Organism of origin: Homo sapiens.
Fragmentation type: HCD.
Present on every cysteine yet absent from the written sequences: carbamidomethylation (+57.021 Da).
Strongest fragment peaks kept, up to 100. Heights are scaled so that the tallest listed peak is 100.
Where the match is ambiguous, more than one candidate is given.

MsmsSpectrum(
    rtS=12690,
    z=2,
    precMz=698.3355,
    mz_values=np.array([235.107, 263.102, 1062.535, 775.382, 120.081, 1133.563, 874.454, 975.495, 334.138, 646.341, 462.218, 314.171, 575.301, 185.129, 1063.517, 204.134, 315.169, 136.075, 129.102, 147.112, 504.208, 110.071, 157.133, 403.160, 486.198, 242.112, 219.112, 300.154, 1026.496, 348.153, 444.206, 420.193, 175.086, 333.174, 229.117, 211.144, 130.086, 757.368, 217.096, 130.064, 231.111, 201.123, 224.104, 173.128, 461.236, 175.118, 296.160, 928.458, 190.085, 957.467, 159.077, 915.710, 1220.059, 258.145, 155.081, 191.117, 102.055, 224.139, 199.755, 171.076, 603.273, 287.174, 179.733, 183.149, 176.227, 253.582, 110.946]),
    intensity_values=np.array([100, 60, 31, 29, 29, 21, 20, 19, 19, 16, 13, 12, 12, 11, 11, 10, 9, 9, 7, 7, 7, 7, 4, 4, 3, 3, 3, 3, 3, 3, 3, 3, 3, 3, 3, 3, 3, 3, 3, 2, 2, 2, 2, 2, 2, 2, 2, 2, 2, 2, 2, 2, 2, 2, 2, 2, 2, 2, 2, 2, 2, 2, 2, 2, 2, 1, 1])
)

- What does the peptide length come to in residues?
  13 residues.

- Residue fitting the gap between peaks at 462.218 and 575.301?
  The peaks are 113.083 apart, matching leucine or isoleucine (L/I) with residue mass 113.084.

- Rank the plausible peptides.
  1. DFASTVEALEEGK [99%]

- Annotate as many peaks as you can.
  * 147.112 = y1
* 204.134 = y2
* 333.174 = y3
* 462.218 = y4
* 575.301 = y5
* 646.341 = y6
* 775.382 = y7
* 874.454 = y8
* 975.495 = y9
* 1062.535 = y10
* 1133.563 = y11
* 263.102 = b2
* 334.138 = b3
* 129.102 = y1-H2O
* 130.086 = y1-NH3
* 315.169 = y3-H2O
* 444.206 = y4-H2O
* 757.368 = y7-H2O
* 403.160 = b4-H2O
* 504.208 = b5-H2O
* 603.273 = b6-H2O
* 235.107 = a2
* 157.133 = int AL-CO
* 159.077 = int AS
* 173.128 = int TV-CO
* 185.129 = int AL
* 191.117 = int FA-CO
* 201.123 = int TV
* 219.112 = int FA
* 229.117 = int VE
* 296.160 = int EAL-H2O
* 300.154 = int VEA
* 314.171 = int EAL
* 102.055 = imm E
* 120.081 = imm F

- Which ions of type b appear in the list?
  b2 and b3.